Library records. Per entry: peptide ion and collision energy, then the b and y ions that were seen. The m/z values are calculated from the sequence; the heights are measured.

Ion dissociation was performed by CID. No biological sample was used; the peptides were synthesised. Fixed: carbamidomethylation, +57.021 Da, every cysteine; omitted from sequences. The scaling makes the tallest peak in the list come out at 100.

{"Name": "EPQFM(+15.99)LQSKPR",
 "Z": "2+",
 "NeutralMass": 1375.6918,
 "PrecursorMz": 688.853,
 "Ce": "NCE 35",
 "mz": [227.103, 272.172, 308.182, 355.161, 400.267, 438.242, 487.299, 502.230, 511.776, 553.271, 575.805, 615.357, 624.332, 728.441, 762.349, 875.477, 890.408, 977.440, 1022.545, 1105.535, 1150.604, 1202.587, 1247.656],
 "height": [1, 58, 1, 2, 18, 2, 44, 4, 10, 1, 36, 35, 100, 34, 5, 22, 6, 3, 18, 8, 5, 3, 1],
 "label": ["b2", "y2", "y5(2+)", "b3", "y3", "y7(2+)", "y4", "b4", "y8(2+)", "b9(2+)", "y9(2+)", "y5", "y10(2+)", "y6", "b6", "y7", "b7", "b8", "y8", "b9", "y9", "b10", "y10"]}

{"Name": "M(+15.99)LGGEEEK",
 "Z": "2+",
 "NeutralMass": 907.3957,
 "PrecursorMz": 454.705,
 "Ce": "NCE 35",
 "mz": [147.113, 261.127, 276.155, 296.135, 318.148, 324.645, 375.170, 381.187, 405.198, 504.212, 534.241, 591.262, 633.255, 648.284, 761.368, 762.297],
 "height": [3, 21, 8, 1, 4, 1, 2, 2, 8, 2, 3, 11, 90, 100, 8, 6],
 "label": ["y1", "b2", "y2", "y5(2+)", "b3", "y6(2+)", "b4", "y7(2+)", "y3", "b5", "y4", "y5", "b6", "y6", "y7", "b7"]}

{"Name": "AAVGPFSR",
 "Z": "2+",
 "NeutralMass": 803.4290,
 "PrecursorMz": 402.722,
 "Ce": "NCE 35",
 "mz": [143.081, 175.119, 242.150, 253.640, 262.151, 282.150, 299.171, 331.685, 367.203, 396.224, 409.219, 506.272, 543.293, 563.294, 630.325, 662.362, 733.399],
 "height": [8, 5, 21, 9, 1, 1, 21, 100, 5, 1, 1, 37, 1, 72, 1, 36, 1],
 "label": ["b2", "y1", "b3", "y4(2+)", "y2", "y5(2+)", "b4", "y6(2+)", "y7(2+)", "b5", "y3", "y4", "b6", "y5", "b7", "y6", "y7"]}

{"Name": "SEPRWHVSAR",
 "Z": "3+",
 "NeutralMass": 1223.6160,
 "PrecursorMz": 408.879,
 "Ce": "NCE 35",
 "mz": [123.582, 167.098, 175.119, 216.632, 217.082, 235.622, 246.156, 285.161, 328.661, 333.188, 378.201, 397.191, 432.257, 446.725, 456.252, 470.236, 490.241, 504.778, 569.299, 569.315, 656.315, 755.395, 793.374, 892.442, 911.496],
 "height": [1, 1, 2, 1, 20, 8, 1, 2, 1, 13, 4, 37, 22, 5, 2, 1, 2, 100, 2, 2, 1, 1, 2, 1, 1],
 "label": ["y2(2+)", "y3(2+)", "y1", "y4(2+)", "b2", "b4(2+)", "y2", "y5(2+)", "b5(2+)", "y3", "y6(2+)", "b6(2+)", "y4", "b7(2+)", "y7(2+)", "b4", "b8(2+)", "y8(2+)", "y9(2+)", "y5", "b5", "y6", "b6", "b7", "y7"]}

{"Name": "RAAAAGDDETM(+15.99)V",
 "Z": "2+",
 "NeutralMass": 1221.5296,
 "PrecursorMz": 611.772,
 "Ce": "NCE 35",
 "mz": [228.146, 249.643, 265.122, 299.183, 366.169, 370.220, 429.191, 441.257, 479.715, 495.212, 498.278, 553.233, 725.266, 728.332, 782.287, 853.324, 857.375, 924.362, 958.422, 995.399, 1105.458],
 "height": [1, 1, 13, 4, 10, 9, 1, 13, 4, 3, 4, 100, 2, 6, 10, 10, 23, 6, 37, 2, 5],
 "label": ["b2", "b6(2+)", "y2", "b3", "y3", "b4", "b9(2+)", "b5", "b10(2+)", "y4", "b6", "b11(2+)", "y6", "b8", "y7", "y8", "b9", "y9", "b10", "y10", "b11"]}

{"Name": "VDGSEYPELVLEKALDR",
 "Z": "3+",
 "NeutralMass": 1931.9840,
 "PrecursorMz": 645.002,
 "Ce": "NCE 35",
 "mz": [175.119, 202.119, 215.103, 272.124, 290.146, 301.685, 359.156, 366.206, 403.230, 422.748, 472.282, 474.267, 488.199, 528.824, 593.346, 602.362, 641.872, 651.262, 723.404, 730.369, 731.405, 748.315, 765.888, 787.925, 822.430, 831.441, 844.489, 859.952, 877.357, 879.943, 917.465, 943.557, 990.441, 1056.641, 1089.510, 1185.684, 1202.594, 1282.737, 1331.637, 1445.800],
 "height": [1, 1, 6, 2, 1, 1, 2, 1, 2, 4, 3, 6, 4, 10, 3, 8, 1, 1, 100, 3, 7, 1, 1, 76, 3, 25, 9, 69, 1, 13, 96, 3, 1, 2, 2, 1, 1, 1, 1, 1],
 "label": ["y1", "y3(2+)", "b2", "b3", "y2", "y5(2+)", "b4", "y6(2+)", "y3", "y7(2+)", "y8(2+)", "y4", "b5", "y9(2+)", "y10(2+)", "y5", "y11(2+)", "b6", "y12(2+)", "b13(2+)", "y6", "b7", "b14(2+)", "y13(2+)", "b15(2+)", "y14(2+)", "y7", "y15(2+)", "b8", "b16(2+)", "y16(2+)", "y8", "b9", "y9", "b10", "y10", "b11", "y11", "b12", "y12"]}

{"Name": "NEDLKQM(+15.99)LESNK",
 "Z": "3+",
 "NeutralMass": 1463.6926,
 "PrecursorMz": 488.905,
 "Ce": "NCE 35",
 "mz": [147.113, 239.119, 244.093, 261.156, 295.661, 348.188, 359.120, 364.682, 369.179, 433.208, 438.200, 472.204, 477.230, 494.742, 497.255, 553.797, 559.263, 590.314, 600.299, 602.779, 611.311, 659.801, 675.832, 728.357, 737.350, 865.408, 875.393, 988.477, 993.503],
 "height": [1, 1, 11, 1, 1, 3, 3, 1, 2, 3, 2, 4, 20, 1, 8, 18, 1, 5, 1, 5, 100, 1, 4, 1, 1, 1, 1, 1, 1],
 "label": ["y1", "y4(2+)", "b2", "y2", "y5(2+)", "y3", "b3", "b6(2+)", "y6(2+)", "y7(2+)", "b7(2+)", "b4", "y4", "b8(2+)", "y8(2+)", "y9(2+)", "b9(2+)", "y5", "b5", "b10(2+)", "y10(2+)", "b11(2+)", "y11(2+)", "b6", "y6", "y7", "b7", "b8", "y8"]}

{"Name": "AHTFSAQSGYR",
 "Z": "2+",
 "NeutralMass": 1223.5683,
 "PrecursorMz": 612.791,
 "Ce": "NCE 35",
 "mz": [175.119, 209.103, 308.148, 310.151, 338.182, 341.169, 372.177, 395.204, 415.693, 444.204, 457.219, 458.220, 482.236, 544.251, 577.273, 681.331, 743.347, 768.363, 830.379, 887.401, 915.432, 1016.480, 1050.464, 1153.538],
 "height": [1, 45, 1, 18, 3, 1, 1, 8, 1, 1, 7, 2, 13, 7, 16, 11, 7, 32, 5, 2, 64, 100, 6, 1],
 "label": ["y1", "b2", "b6(2+)", "b3", "y2", "y6(2+)", "b7(2+)", "y3", "b8(2+)", "b9(2+)", "b4", "y8(2+)", "y4", "b5", "y10(2+)", "y6", "b7", "y7", "b8", "b9", "y8", "y9", "b10", "y10"]}

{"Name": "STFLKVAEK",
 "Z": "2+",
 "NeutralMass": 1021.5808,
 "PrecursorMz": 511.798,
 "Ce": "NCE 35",
 "mz": [147.113, 189.087, 276.155, 289.171, 336.155, 338.705, 344.224, 347.193, 374.224, 417.758, 438.745, 446.261, 449.239, 468.282, 574.356, 577.334, 676.403, 687.440, 747.440, 834.508, 876.483, 935.556],
 "height": [2, 6, 5, 1, 10, 1, 1, 10, 1, 100, 1, 25, 7, 14, 43, 2, 9, 42, 9, 43, 18, 1],
 "label": ["y1", "b2", "y2", "b5(2+)", "b3", "b6(2+)", "y6(2+)", "y3", "b7(2+)", "y7(2+)", "b8(2+)", "y4", "b4", "y8(2+)", "y5", "b5", "b6", "y6", "b7", "y7", "b8", "y8"]}